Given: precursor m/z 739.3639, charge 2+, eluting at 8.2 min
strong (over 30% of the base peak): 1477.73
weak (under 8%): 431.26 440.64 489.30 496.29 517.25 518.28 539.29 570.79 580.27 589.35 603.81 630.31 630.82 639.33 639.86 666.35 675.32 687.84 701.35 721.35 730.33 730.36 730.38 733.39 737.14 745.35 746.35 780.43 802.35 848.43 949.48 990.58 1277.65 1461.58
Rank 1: AEAEKTDGSTGIGNK
Estimated confidence: 90%
Modified residues: none; Calculated mass: 1476.7056 Da; Precursor error: +5.2 ppm; Explained intensity: 80%; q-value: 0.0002; Protein match: Small ribosomal subunit protein RACK1y (RACK1B, Q9C4Z6); Neutral mass: 1476.713 Da; Order taken from the database: A1-E2, T10-G11, I12-K15
Explained peaks:
y4: 431.26
y6: 589.35
y8: 733.39
y9: 848.43
y10: 949.48
y11²⁺: 539.29
y12²⁺: 603.81
y13: 1277.65
y13²⁺: 639.33
b6: 630.31
b7: 745.35
b8: 802.35
y13-NH3²⁺: 630.82
prec-H2O²⁺: 730.36
prec: 1477.73

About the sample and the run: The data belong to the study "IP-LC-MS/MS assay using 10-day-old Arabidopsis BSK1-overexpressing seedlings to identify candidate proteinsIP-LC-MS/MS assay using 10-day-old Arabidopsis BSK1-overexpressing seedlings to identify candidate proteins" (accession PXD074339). Species of origin: Arabidopsis thaliana. Sample conditions: material: seedlings; time: 10 days; extract: anti-GFP immunoprecipitation. Digestion enzyme: trypsin. Instrument: timsTOF Pro, CID.